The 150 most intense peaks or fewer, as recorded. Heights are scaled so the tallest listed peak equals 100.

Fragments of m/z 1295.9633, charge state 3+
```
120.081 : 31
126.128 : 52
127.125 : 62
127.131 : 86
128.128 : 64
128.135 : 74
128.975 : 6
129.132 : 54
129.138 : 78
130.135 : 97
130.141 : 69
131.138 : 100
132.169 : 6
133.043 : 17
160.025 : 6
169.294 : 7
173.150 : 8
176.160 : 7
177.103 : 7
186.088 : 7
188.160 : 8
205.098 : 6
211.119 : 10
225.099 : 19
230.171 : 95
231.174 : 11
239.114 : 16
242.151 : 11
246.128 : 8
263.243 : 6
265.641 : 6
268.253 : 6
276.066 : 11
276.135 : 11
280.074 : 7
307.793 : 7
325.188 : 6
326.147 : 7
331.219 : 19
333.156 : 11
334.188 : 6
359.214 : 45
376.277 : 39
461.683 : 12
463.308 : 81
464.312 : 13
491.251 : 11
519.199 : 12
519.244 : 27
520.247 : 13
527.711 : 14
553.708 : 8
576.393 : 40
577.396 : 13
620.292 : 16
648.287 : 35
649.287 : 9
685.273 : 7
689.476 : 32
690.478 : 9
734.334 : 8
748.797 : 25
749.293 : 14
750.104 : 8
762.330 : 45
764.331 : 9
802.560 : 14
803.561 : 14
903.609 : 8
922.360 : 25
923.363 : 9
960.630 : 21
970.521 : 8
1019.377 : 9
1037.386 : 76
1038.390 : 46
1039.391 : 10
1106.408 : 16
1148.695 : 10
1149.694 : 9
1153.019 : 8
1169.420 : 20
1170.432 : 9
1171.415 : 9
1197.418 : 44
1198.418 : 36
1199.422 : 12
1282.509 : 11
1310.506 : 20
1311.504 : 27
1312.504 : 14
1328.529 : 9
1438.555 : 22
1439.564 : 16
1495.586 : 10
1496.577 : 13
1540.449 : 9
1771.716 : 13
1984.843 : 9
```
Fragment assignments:
m/z 376.277: y1
m/z 463.308: y2
m/z 576.393: y3
m/z 689.476: y4
m/z 802.560: y5
m/z 903.609: y6
m/z 960.630: y7
m/z 1148.695: y9
m/z 359.214: b1
m/z 519.244: b2
m/z 648.287: b3
m/z 762.330: b4
m/z 922.360: b5
m/z 1037.386: b6
m/z 1197.418: b7
m/z 1310.506: b8
m/z 1438.555: b9
m/z 1495.586: b10
m/z 1984.843: b14
m/z 1019.377: b6-H2O
m/z 331.219: a1
m/z 491.251: a2
m/z 620.292: a3
m/z 734.334: a4
m/z 1169.420: a7
m/z 1282.509: a8
m/z 177.103: internal GF-CO
m/z 186.088: internal QG
m/z 205.098: internal GF
m/z 211.119: internal TH-CO
m/z 225.099: internal HS
m/z 239.114: internal TH
m/z 242.151: internal LQ
m/z 276.066: internal C[+57.0215]D
m/z 276.135: internal FQ
m/z 326.147: internal THS
m/z 333.156: internal QGF
m/z 120.081: imm(F)
m/z 133.043: imm(C(cam))
m/z 230.171: cleaved tag
m/z 126.128: reporter ion
m/z 127.125: reporter ion
m/z 127.131: reporter ion
m/z 128.128: reporter ion
m/z 128.135: reporter ion
m/z 129.132: reporter ion
m/z 129.138: reporter ion
m/z 130.135: reporter ion
m/z 130.141: reporter ion
m/z 131.138: reporter ion
m/z 231.174: cleaved tag isotope
m/z 464.312: y2 isotope
m/z 520.247: b2 isotope
m/z 577.396: y3 isotope
m/z 649.287: b3 isotope
m/z 690.478: y4 isotope
m/z 803.561: y5 isotope
m/z 923.363: b5 isotope
m/z 1038.390: b6 isotope
m/z 1039.391: b6 2nd isotope
m/z 1149.694: y9 isotope
m/z 1170.432: a7 isotope
m/z 1198.418: b7 isotope
m/z 1199.422: b7 2nd isotope
m/z 1311.504: b8 isotope
m/z 1312.504: b8 2nd isotope
m/z 1439.564: b9 isotope
m/z 1496.577: b10 isotope
Top candidate: [+229.1629]-EC[+57.0215]ENC[+57.0215]DC[+57.0215]LQGFQLTHSLGGGTGSGMGTLLISK[+229.1629] (99%)
Chemical formula: C156[13C]8H267N43[15N]2O55S4; Precursor mass error: +2.8 ppm; Matched intensity: 87%; Bonds covered: 19 of 31; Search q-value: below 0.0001; Protein: Tubulin beta-3 chain (Tubb3, Q9ERD7); Organism: Mus musculus; Neutral mass: 3884.868 Da; Residues the ladder does not order: F11-T14, H15-S23, G24-M25

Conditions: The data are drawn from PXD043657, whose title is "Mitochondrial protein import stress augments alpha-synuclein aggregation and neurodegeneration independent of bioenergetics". Sample organism: Mus musculus. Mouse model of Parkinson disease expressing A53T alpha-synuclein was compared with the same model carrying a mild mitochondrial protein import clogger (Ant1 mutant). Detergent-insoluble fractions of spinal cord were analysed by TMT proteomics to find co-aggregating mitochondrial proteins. The sample: material: spinal cord, Triton X-100 insoluble fraction; extract: 0.5% Triton X-100 insoluble fraction. The sample was digested using trypsin. Acquisition instrument: Orbitrap Fusion Lumos.